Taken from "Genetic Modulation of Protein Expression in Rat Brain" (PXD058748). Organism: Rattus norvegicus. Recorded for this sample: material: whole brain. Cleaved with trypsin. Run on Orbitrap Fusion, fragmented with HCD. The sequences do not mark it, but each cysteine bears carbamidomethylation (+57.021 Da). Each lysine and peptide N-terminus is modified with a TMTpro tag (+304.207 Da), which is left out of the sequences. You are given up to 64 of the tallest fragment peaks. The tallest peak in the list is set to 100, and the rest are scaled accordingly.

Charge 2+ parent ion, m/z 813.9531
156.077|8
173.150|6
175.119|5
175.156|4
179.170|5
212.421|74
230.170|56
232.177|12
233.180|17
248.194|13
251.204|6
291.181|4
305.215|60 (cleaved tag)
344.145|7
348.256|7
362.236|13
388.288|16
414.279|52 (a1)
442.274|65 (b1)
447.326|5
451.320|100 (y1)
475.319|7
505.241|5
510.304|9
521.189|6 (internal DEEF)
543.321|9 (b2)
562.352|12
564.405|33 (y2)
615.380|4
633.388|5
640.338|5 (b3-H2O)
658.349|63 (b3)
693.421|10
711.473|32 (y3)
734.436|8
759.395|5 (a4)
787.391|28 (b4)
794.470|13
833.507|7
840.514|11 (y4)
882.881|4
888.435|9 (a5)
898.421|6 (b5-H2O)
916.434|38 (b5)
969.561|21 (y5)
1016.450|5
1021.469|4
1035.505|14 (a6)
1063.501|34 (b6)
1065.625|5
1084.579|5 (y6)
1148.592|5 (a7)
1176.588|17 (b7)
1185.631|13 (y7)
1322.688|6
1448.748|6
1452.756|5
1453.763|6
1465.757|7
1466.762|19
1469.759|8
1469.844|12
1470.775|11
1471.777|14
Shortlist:
1. HTDEEFLK, firm
Modifications: only the fixed ones
Chemical formula: C61[13C]14H117N13[15N]4O22
Intensity explained: 58%
Backbone bonds with an ion: 7 of 7
From protein: Integrin-linked kinase-associated serine/threonine phosphatase 2C (Ilkap, Q9Z1Z6)
Protein's organism: Rattus norvegicus
Neutral mass: 1625.892 Da
Order not shown by the fragments: none
Likely also present: GLSATVTGGQK (2+), giving b2 475.319, b3 562.352, b4 633.388, y4 693.421, b5 734.436, y5 794.470, b6 833.507, y8 1065.625